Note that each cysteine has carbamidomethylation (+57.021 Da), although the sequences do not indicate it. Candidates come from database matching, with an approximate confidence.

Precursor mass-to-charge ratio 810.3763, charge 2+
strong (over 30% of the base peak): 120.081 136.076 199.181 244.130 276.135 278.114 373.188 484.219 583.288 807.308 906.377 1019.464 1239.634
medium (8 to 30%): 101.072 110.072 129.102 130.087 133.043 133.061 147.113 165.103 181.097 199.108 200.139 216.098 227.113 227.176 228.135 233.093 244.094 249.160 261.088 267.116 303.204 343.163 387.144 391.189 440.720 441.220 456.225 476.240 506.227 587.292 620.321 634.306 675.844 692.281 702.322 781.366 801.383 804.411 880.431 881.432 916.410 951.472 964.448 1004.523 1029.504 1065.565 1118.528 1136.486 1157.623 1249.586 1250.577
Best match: EPFQVLVDGTFCHA
Assignment confidence: very strong
Close rivals: none found
Mods: only the fixed ones | Formula: C73H106N18O22S | Calculated monoisotopic mass: 1618.7450 Da | Precursor error: -4.3 ppm | Explained intensity: 32% | Bond coverage: 7 of 13 | Source protein: rRNA-processing protein UTP23 homolog (UTP23, A0A8V0Y428) | Protein positions: 24-37 | Protein's organism: Gallus gallus | Precursor neutral mass: 1618.738 Da | Residues whose order the peaks leave open: E1-Q4, G9-F11, H13-A14
What each peak is:
101.072 → imm(Q)
110.072 → imm(H)
120.081 → imm(F)
133.043 → imm(C(cam))
199.108 → a(2)
227.113 → y(2)
373.188 → int(PFQ)
387.144 → y(3)
484.219 → b(4)-H2O
583.288 → b(5)-H2O
692.281 → y(6)
807.308 → y(7)
906.377 → y(8)
1019.464 → y(9)
1118.528 → y(10)

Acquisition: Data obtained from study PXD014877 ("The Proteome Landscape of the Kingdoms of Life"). Experimental condition: organism: Gallus gallus; fraction: high-pH fraction 7. The protease here was trypsin. Instrument and fragmentation method: Q Exactive, HCD.